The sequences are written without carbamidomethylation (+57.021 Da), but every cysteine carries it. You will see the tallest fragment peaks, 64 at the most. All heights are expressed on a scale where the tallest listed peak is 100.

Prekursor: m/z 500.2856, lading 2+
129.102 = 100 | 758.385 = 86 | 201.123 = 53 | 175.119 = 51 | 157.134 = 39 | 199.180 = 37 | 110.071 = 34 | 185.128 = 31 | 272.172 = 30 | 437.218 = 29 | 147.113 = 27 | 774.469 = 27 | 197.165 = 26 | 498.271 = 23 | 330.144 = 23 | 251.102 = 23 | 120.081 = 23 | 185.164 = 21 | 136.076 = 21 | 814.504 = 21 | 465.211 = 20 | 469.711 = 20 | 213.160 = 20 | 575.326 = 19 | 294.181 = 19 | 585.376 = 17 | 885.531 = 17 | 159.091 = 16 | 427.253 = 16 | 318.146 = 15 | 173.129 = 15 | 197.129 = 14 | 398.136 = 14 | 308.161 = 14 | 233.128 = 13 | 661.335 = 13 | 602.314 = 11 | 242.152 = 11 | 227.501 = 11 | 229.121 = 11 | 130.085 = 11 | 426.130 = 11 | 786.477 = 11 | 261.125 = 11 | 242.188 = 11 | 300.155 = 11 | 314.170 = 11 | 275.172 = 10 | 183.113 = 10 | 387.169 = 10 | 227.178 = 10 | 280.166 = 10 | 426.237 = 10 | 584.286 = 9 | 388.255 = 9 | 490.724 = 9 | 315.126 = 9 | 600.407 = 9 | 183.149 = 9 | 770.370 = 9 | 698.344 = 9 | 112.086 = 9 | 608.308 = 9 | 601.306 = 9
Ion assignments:
* 147.113 = y1 +K
* 294.181 = y2 +F
* 498.271 = y4 +GF
* 661.335 = y5 +Y
* 758.385 = y6 +P
* 242.188 = b2 +KI
* 280.166 = b5^2 +PYG
* 129.102 = y1-H2O
* 130.085 = y1-NH3
* 120.081 = imm F
* 136.076 = imm Y
Best hit: KIPYGFFK (confidence 99%)
Molecular formula: C52H74N10O10; Calculated monoisotopic mass: 998.5589 Da; Mass error: -2.3 ppm; Bonds covered: 6 of 7; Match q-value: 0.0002; Protein match: Sulfhydryl oxidase (QSOX1, F1MM32); Species: Bos taurus; Residues the ladder does not order: K1-I2

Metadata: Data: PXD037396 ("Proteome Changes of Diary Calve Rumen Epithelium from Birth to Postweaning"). Sample source (organism): Bos taurus. Sample details: strain: Holstein; material: rumen epithelium. The digestion used trypsin. The fragmentation method was HCD, and the measurements were made on Q Exactive HF.